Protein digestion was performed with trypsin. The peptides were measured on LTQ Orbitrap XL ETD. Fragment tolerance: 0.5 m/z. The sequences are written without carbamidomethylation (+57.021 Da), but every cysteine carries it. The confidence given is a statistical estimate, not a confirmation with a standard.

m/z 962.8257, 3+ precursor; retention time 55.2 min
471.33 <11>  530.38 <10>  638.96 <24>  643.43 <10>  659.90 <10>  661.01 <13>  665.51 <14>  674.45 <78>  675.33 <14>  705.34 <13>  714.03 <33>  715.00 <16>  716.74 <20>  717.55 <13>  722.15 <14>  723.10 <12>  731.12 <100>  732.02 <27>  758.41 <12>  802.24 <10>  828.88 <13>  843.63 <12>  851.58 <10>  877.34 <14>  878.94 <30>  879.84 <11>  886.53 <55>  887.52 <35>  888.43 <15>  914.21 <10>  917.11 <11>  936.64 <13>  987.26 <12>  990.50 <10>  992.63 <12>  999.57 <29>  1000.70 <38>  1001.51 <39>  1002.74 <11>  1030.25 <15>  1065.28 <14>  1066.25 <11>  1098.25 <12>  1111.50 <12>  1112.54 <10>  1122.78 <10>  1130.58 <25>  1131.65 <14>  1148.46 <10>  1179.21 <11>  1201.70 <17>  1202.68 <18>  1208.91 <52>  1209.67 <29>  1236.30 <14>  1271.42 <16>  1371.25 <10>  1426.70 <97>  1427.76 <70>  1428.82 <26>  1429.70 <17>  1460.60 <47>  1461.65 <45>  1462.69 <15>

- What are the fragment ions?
  b13++ = 731.12; y14 = 1426.70; b12++ = 674.45; y14 13C = 1427.76; y9 = 886.53; y23++ = 1208.91; b13 = 1460.60; b13 13C = 1461.65; b18++ = 1000.70; y9 13C = 887.52; y14++ = 714.03; b16++ = 878.94; y10 = 999.57; y11 = 1130.58; b11++ = 638.96; y12 = 1201.70; b24++ = 1271.42; y11 13C = 1131.65; y13++ = 665.51; b20++ = 1065.28; b15++ = 843.63; y7 = 758.41; b4 = 471.33; b22++ = 1179.21; b21++ = 1122.78; y5 = 530.38; y6 = 643.43; b10 = 1148.46

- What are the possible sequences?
  GFEHPSEVQHQALPQAMLGADILAQAK (firm)